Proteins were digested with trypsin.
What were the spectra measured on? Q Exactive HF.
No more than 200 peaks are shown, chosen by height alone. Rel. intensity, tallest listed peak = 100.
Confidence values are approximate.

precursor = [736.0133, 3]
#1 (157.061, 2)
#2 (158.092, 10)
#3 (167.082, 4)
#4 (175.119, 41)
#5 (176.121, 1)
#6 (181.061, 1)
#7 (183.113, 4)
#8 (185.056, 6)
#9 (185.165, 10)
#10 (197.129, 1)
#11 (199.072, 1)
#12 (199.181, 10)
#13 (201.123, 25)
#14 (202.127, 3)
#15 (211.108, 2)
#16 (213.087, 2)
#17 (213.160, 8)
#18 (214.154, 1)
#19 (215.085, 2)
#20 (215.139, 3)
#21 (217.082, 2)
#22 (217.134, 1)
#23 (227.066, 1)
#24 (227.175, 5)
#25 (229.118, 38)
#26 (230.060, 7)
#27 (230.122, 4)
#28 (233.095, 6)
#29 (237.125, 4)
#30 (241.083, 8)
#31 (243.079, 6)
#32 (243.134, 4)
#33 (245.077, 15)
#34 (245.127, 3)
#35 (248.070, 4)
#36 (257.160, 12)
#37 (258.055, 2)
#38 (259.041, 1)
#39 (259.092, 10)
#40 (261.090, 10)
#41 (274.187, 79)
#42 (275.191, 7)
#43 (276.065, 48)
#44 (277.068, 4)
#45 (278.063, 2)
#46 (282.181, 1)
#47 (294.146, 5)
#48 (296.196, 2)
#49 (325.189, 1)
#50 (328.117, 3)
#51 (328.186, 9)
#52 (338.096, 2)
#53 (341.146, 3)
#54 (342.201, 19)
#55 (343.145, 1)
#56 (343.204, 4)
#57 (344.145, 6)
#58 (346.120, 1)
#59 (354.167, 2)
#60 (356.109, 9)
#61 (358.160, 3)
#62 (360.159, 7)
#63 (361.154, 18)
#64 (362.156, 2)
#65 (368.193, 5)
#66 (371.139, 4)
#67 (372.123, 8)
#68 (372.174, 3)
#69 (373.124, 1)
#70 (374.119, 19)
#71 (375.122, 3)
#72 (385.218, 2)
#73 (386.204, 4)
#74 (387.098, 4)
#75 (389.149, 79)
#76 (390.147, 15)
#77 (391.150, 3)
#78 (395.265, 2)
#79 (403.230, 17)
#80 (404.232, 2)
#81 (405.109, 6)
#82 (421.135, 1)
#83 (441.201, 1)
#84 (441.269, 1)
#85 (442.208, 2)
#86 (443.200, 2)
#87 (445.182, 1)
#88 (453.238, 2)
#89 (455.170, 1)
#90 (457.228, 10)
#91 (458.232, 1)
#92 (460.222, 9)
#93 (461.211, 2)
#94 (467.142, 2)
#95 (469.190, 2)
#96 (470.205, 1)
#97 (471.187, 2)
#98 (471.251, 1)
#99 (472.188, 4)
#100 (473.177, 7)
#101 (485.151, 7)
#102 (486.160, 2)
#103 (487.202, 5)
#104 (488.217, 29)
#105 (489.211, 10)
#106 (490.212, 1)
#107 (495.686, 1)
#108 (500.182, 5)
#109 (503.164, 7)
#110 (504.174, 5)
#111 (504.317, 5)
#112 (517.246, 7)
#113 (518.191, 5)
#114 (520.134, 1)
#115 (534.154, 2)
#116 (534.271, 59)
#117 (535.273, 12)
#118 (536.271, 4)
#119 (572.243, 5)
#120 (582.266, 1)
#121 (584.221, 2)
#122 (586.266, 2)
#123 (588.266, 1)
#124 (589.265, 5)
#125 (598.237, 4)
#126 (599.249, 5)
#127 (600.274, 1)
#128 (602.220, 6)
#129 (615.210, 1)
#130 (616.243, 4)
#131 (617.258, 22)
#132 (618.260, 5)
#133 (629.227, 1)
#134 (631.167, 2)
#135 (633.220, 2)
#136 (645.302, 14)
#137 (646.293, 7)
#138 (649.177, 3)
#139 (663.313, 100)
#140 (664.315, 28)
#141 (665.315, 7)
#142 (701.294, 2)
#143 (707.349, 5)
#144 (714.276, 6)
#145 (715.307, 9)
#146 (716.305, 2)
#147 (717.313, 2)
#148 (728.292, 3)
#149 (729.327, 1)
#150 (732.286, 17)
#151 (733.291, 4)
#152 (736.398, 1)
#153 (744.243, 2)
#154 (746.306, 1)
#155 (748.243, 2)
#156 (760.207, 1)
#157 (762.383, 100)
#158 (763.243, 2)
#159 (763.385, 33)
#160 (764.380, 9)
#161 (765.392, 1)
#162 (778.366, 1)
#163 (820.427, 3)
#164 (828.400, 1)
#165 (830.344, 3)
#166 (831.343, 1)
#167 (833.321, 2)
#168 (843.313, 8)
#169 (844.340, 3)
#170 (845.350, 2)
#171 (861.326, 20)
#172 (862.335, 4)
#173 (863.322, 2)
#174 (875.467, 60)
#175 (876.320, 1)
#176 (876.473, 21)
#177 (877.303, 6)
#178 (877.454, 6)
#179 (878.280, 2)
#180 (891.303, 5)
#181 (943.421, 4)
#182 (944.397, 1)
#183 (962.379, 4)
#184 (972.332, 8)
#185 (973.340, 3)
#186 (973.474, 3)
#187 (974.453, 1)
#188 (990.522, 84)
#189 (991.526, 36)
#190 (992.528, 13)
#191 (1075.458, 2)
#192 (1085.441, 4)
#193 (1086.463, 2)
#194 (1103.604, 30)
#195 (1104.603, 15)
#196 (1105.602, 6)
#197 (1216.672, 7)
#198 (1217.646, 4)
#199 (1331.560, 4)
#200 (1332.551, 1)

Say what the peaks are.
mz,ion
175.119,y(1) +R
274.187,y(2) +V
403.230,y(3) +E
534.271,y(4) +M
663.313,y(5) +E
762.383,y(6) +V
875.467,y(7) +L
276.065,b(2) +C[Carbamidomethyl]D
389.149,b(3) +I
488.217,b(4) +V
617.258,b(5) +E
732.286,b(6) +D
861.326,b(7) +E
1331.560,b(11)
158.092,y(1)-NH3
257.160,y(2)-NH3
385.218,y(3)-H2O
386.204,y(3)-NH3
517.246,y(4)-NH3
645.302,y(5)-H2O
973.474,y(8)-NH3
258.055,b(2)-H2O
371.139,b(3)-H2O
470.205,b(4)-H2O
599.249,b(5)-H2O
714.276,b(6)-H2O
843.313,b(7)-H2O
1085.441,b(9)-H2O
248.070,a(2)
361.154,a(3)
460.222,a(4)
589.265,a(5)
185.165,int IV-CO
199.181,int LL-CO
201.123,int DI-CO
213.160,int IV
215.139,int EL-CO
217.082,int ED-CO
227.066,int ED-H2O
227.175,int LL
229.118,int DI
233.095,int EM-CO
241.083,int EE-H2O
243.079,int EM-H2O
243.134,int EL
245.077,int ED
259.092,int EE
261.090,int EM
328.186,int DIV
342.201,int IVE
344.145,int VED
354.167,int EEL-H2O
356.109,int EDE-H2O
360.159,int VEM
372.174,int EEL
374.119,int EDE
441.269,int LDLV
457.228,int DIVE
487.202,int DEEL
503.164,int EDEE
176.121,y(1) 13C
202.127,int DI-CO 13C
230.122,int DI 13C
275.191,y(2) 13C
277.068,b(2) 13C
343.204,int IVE 13C
362.156,a(3) 13C
375.122,int EDE 13C
404.232,y(3) 13C
458.232,int DIVE 13C
535.273,y(4) 13C
618.260,b(5) 13C
664.315,y(5) 13C
665.315,y(5) 13C2
733.291,b(6) 13C
763.385,y(6) 13C
862.335,b(7) 13C
876.473,y(7) 13C

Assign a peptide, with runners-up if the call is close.
C[Carbamidomethyl]DIVEDEELLDLVEMEVR (0.99)